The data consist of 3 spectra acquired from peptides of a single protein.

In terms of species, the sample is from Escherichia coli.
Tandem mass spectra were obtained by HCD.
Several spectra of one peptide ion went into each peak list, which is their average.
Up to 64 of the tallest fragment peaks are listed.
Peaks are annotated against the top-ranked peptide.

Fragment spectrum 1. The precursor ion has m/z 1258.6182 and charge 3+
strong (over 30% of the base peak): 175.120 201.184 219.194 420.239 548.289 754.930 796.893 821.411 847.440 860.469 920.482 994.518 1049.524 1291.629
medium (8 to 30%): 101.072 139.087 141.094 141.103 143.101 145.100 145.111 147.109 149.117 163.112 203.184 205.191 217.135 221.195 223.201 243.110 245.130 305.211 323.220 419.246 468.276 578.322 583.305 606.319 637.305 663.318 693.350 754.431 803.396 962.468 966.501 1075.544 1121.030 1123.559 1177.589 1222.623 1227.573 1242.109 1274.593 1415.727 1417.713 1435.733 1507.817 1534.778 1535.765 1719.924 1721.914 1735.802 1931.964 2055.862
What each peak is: b1 (420.24) | y12++ (860.47) | y4 (548.29) | b8 (1291.63) | y7 (847.44) | y1 (175.12) | b4 (821.41) | b5 (920.48) | y10++ isotope (754.93) | b6 (1049.52) | y12 (1719.92) | y10++ (754.43) | b7 (1177.59) | tag ion (305.21) | b2 (606.32) | internal PF-CO (217.14) | y3 (419.25) | internal PF (245.13) | y8 (962.47) | b3 (693.35) | b4-H2O (803.40) | b10 (1535.77) | a2 (578.32) | y9 (1075.54) | y14++ (966.50) | internal QN (243.11) | y10 (1507.82) | y5 (663.32) | Q immonium (101.07) | b8-NH3 (1274.59) | y18++ (1242.11)
Proposed peptide: [iTRAQ8plex]-DWSQVEQNPFFC[Carbamidomethyl]PDPDK[iTRAQ8plex]IDALDELMR
Assignment confidence: secure, 99%

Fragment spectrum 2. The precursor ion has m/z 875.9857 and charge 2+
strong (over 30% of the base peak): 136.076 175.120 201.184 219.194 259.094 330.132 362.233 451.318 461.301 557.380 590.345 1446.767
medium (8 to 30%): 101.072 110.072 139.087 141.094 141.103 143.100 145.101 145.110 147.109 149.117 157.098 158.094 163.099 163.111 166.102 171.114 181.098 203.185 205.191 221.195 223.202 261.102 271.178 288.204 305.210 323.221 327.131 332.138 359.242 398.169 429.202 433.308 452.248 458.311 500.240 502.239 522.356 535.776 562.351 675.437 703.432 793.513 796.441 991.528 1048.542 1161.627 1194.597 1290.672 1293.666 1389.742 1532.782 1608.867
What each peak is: y1 (175.12) | b1 (362.23) | y5 (557.38) | b3 (590.35) | b2 (461.30) | y10 (1048.54) | y11 (1161.63) | a2 (433.31) | tag ion (305.21) | y12 (1290.67) | b9 (1194.60) | b4 (703.43) | y1-NH3 (158.09) | y2-NH3 (271.18) | y3 (359.24) | y13 (1389.74) | y4 (458.31) | a3 (562.35) | y2 (288.20) | b10 (1293.67) | y9 (991.53) | a4 (675.44)
Proposed peptide: [iTRAQ8plex]-GVEIGDGFDVVALR
Assignment confidence: secure, 99%

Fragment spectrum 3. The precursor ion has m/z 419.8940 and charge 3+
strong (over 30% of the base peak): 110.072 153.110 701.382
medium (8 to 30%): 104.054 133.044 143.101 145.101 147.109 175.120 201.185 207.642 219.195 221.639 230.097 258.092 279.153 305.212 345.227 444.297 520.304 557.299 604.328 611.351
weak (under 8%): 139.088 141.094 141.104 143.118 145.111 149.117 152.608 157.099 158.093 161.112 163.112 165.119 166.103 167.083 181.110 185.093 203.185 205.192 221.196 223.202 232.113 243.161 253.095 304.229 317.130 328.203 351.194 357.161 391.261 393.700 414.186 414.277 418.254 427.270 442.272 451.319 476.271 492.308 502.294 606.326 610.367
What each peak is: H immonium (110.07) | y6 (701.38) | b1++ (221.64) | y1 (175.12) | y5 (604.33) | y4 (444.30) | b2++ (279.15) | y3 (345.23) | C(cam) immonium (133.04) | internal PC[Carbamidomethyl] (258.09) | tag ion (305.21) | b2 (557.30) | internal PC[Carbamidomethyl]-CO (230.10) | b1 (442.27) | y6++ (351.19) | y1-NH3 (158.09) | internal VG (157.10) | internal C[Carbamidomethyl]VG (317.13) | a1 (414.28) | internal PC[Carbamidomethyl]VG (414.19) | y3-NH3 (328.20) | internal PC[Carbamidomethyl]V (357.16) | y4-NH3 (427.27)
Proposed peptide: [iTRAQ8plex]-HDPC[Carbamidomethyl]VGIR
Assignment confidence: secure, 99%

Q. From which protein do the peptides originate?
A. Chorismate synthase (aroC, P12008).

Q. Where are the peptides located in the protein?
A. DWSQVEQNPFFCPDPDKIDALDELMR (169-194), GVEIGDGFDVVALR (242-255), HDPCVGIR (320-327).

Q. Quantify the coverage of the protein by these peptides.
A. They account for 48 of the protein's 361 residues (13%).